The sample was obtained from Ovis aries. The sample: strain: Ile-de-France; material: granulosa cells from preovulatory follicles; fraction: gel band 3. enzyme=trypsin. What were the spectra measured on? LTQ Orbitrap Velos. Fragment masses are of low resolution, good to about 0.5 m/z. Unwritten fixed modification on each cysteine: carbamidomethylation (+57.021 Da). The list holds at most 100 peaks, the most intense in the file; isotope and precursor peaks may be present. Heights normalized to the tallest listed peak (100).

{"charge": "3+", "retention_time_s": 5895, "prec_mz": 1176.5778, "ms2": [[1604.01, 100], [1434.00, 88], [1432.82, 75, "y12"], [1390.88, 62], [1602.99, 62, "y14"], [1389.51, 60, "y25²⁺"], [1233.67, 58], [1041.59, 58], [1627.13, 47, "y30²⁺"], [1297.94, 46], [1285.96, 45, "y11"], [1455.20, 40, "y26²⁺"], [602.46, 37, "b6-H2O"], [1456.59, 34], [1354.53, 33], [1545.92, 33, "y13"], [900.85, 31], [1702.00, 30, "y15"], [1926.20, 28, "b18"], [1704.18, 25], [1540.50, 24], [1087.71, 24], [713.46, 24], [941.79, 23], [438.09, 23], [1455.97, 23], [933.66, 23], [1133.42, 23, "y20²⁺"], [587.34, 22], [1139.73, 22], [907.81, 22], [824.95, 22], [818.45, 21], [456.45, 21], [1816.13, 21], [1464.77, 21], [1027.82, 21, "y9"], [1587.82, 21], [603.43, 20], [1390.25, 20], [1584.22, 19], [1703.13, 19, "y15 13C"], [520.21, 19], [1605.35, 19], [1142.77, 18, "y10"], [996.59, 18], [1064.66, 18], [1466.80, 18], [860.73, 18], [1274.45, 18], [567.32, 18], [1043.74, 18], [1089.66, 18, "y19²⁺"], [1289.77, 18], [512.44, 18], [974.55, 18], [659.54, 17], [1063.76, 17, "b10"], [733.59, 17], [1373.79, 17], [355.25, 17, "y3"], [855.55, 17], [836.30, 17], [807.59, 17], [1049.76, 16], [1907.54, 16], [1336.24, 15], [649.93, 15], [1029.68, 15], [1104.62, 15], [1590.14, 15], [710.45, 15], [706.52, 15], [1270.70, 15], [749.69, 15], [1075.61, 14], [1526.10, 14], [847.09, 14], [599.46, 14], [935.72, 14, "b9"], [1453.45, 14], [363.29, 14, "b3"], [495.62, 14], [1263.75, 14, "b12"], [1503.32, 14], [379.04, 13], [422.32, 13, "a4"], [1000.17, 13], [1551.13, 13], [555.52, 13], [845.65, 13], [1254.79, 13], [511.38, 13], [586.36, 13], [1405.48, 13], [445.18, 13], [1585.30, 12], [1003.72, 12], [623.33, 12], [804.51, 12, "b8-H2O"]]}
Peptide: FQSSAVMALQEASEAYLVGLFE[Methyl]DTNLCAIHAK
Estimated probability: 45%
Also possible: FQSSAVMALQEASEAYLVGLFED[Methyl]TNLCAIHAK [20%]
Measured neutral mass: 3526.712 Da